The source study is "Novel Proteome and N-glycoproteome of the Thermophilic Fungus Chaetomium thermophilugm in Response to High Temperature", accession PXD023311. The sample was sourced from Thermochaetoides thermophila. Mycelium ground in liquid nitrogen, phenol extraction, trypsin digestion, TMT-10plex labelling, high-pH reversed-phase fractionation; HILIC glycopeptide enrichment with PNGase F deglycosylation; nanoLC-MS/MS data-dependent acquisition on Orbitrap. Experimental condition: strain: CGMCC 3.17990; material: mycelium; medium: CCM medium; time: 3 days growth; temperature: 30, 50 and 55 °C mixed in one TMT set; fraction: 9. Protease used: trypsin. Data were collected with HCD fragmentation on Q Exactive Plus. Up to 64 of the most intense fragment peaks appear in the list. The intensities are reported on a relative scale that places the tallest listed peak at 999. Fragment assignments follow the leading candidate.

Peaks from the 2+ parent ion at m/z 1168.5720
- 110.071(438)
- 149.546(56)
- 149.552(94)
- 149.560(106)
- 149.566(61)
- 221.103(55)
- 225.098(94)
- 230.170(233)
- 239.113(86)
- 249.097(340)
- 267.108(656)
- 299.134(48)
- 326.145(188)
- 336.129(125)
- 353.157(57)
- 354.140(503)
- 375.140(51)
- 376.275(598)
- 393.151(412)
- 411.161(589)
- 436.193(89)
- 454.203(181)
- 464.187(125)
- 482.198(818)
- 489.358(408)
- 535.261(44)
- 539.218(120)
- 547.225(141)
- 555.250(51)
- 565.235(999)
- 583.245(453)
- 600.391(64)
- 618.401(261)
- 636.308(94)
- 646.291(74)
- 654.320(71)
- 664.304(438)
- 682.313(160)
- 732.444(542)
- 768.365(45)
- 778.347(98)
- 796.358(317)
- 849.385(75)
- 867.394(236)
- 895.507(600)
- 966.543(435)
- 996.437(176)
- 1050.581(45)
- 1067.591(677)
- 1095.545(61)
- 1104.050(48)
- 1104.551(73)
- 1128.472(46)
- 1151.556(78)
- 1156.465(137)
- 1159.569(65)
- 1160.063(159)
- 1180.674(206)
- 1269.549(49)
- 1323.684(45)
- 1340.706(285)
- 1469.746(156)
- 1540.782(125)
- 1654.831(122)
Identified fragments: 565.235 = b(6)-H2O | 482.198 = b(5) | 1067.591 = y(7) | 267.108 = b(2) | 895.507 = y(5) | 376.275 = y(1) | 411.161 = b(4) | 732.444 = y(4) | 354.140 = b(3) | 583.245 = b(6) | 664.304 = b(7)-H2O | 110.071 = imm. H | 966.543 = y(6) | 393.151 = b(4)-H2O | 489.358 = y(2) | 249.097 = b(2)-H2O | 796.358 = b(8) | 1340.706 = y(9) | 618.401 = y(3) | 867.394 = b(9) | 230.170 = cleaved tag | 1180.674 = y(8) | 326.145 = a(3) | 454.203 = a(5) | 996.437 = b(10) | 682.313 = b(7) | 1160.063 = precursor-NH3++ | 1469.746 = y(10) | 1156.465 = b(11) | 336.129 = b(3)-H2O | 1540.782 = y(11) | 464.187 = b(5)-H2O | 1654.831 = y(12) | 778.347 = b(8)-H2O | 225.098 = HS internal | 239.113 = a(2) | 849.385 = b(9)-H2O | 1104.551 = y(18)++ M+1 | 654.320 = a(7) | 1159.569 = precursor-H2O++ | 600.391 = y(3)-H2O | 1095.545 = y(18)-NH3++ | 353.157 = HSGA internal | 555.250 = a(6) | 1269.549 = b(12) | 1104.050 = y(18)++ | 1128.472 = a(11) | 1323.684 = y(9)-NH3 | 768.365 = a(8)
Leading candidate: (ac)-SHSGATVNAEC(cam)ITAYNELK(tmt), probability 99%
Modified residues: acetylation on the N-terminus, carbamidomethylation on C11 and a TMT 6/10/11-plex tag on K19 | Mass error: -1.0 ppm | Share of listed intensity explained: 92% | Bond coverage: 18 of 18 | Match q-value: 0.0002 | Order not shown by the fragments: none